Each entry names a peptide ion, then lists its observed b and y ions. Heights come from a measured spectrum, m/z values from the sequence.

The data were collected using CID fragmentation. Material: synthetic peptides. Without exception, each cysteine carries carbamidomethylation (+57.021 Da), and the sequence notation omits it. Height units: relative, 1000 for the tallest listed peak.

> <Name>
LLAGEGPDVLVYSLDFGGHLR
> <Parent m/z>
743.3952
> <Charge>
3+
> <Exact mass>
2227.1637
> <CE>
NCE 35
m/z  Abundance  assignment
227.175  30  b2
298.213  10  b3
484.277  30  b5
539.305  10  y5
582.793  10  y10++
686.373  30  y6
688.870  20  y12++
801.400  10  y7
844.444  100  y15++
872.954  340  y16++
914.484  10  y8
937.476  70  y17++
965.987  310  y18++
1001.516  1000  y9
1164.580  10  y10

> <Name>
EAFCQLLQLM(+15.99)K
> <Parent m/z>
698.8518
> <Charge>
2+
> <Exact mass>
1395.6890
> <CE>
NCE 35
m/z  Abundance  assignment
294.148  182  y2
324.691  45  y5++
348.155  68  b3
381.233  45  y6++
407.232  432  y3
445.262  45  y7++
508.186  114  b4
525.278  182  y8++
535.291  1000  y4
598.812  591  y9++
634.331  227  y10++
636.245  182  b5
648.375  636  y5
749.329  159  b6
761.459  341  y6
862.413  364  b7
889.518  250  y7
990.471  250  b8
1049.548  159  y8
1103.555  182  b9
1196.617  23  y9
1250.591  227  b10
1267.654  91  y10

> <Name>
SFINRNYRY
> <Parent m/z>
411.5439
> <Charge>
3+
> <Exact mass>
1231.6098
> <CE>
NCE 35
m/z  Abundance  assignment
235.108  90  b2
443.220  110  y6++
499.762  1000  y7++
573.296  40  y8++

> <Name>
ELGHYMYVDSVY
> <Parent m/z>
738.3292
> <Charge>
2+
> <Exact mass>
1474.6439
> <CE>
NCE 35
m/z  Abundance  assignment
281.150  74  y2
300.155  29  b3
368.182  29  y3
437.214  15  b4
447.694  15  b7++
483.209  103  y4
497.229  29  b8++
554.742  118  b9++
582.277  162  y5
588.755  706  y9++
598.258  735  b10++
600.278  29  b5
617.266  29  y10++
647.792  1000  b11++
673.808  74  y11++
731.318  44  b6
876.381  88  y7
894.381  177  b7
993.450  353  b8
1108.477  132  b9
1176.503  15  y9
1195.509  309  b10
1294.577  103  b11

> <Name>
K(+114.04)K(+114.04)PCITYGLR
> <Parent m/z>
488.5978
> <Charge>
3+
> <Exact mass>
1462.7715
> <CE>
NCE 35
m/z  Abundance  assignment
173.116  20  y3++
175.119  30  y1
243.145  40  b2++
254.648  30  y4++
288.203  30  y2
291.672  10  b3++
305.171  100  y5++
345.224  340  y3
361.713  50  y6++
371.687  290  b4++
428.229  1000  b5++
441.729  30  y7++
478.753  390  b6++
508.288  630  y4
560.284  300  b7++
582.336  10  b3
588.795  40  b8++
609.336  940  y5
611.324  60  y9++
645.337  30  b9++
722.420  220  y6
742.366  70  b4
855.451  80  b5
882.450  30  y7
956.498  10  b6

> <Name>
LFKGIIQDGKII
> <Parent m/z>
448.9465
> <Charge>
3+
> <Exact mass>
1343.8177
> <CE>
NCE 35
m/z  Abundance  assignment
132.102  20  y1
187.144  20  y3++
245.186  50  y2
261.160  210  b2
273.168  20  y5++
280.184  10  b5++
336.726  150  b6++
337.198  370  y6++
373.281  10  y3
389.255  50  b3
393.740  230  y7++
400.755  410  b7++
430.302  1000  y4
458.269  50  b8++
478.792  30  y9++
486.779  20  b9++
542.840  530  y10++
545.329  640  y5
550.827  280  b10++
559.360  380  b5
607.369  280  b11++
616.374  690  y11++
672.444  300  b6
673.388  310  y6
800.503  30  b7

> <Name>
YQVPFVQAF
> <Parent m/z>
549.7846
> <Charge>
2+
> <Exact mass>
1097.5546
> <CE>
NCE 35
m/z  Abundance  assignment
166.086  258  y1
237.123  106  y2
292.129  258  b2
365.182  621  y3
391.198  682  b3
464.250  136  y4
488.250  91  b4
611.319  45  y5
635.319  121  b5
708.372  1000  y6
734.387  864  b6
862.446  242  b7
933.483  379  b8

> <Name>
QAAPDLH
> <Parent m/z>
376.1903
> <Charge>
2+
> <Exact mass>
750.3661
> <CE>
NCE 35
m/z  Abundance  assignment
156.077  50  y1
200.103  80  b2
241.124  910  y4++
269.161  470  y2
271.140  60  b3
276.642  290  y5++
384.188  100  y3
481.241  1000  y4
483.220  250  b5
552.278  140  y5

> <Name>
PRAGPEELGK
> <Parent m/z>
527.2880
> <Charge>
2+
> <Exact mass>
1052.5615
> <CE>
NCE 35
m/z  Abundance  assignment
204.134  240  y2
240.140  10  b5++
254.161  260  b2
288.155  60  y5++
304.661  120  b6++
317.218  590  y3
325.198  80  b3
336.682  20  y6++
369.182  280  b7++
382.220  50  b4
400.711  40  y8++
425.725  360  b8++
446.261  310  y4
454.235  150  b9++
478.762  60  y9++
479.272  70  b5
575.304  40  y5
608.315  390  b6
672.356  60  y6
729.378  100  y7
737.358  1000  b7
800.415  200  y8
850.442  720  b8
907.463  510  b9

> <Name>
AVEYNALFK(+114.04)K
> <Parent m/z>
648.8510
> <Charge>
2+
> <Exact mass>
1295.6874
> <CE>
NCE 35
m/z  Abundance  assignment
300.155  190  b3
389.251  600  y2
417.745  80  y6++
463.219  90  b4
499.277  70  y7++
536.319  1000  y3
563.798  790  y8++
575.798  20  b9++
577.262  120  b5
613.332  230  y9++
649.403  40  y4
720.440  630  y5
761.383  150  b7
834.483  760  y6
908.451  110  b8
997.547  740  y7
1126.589  480  y8
1150.589  230  b9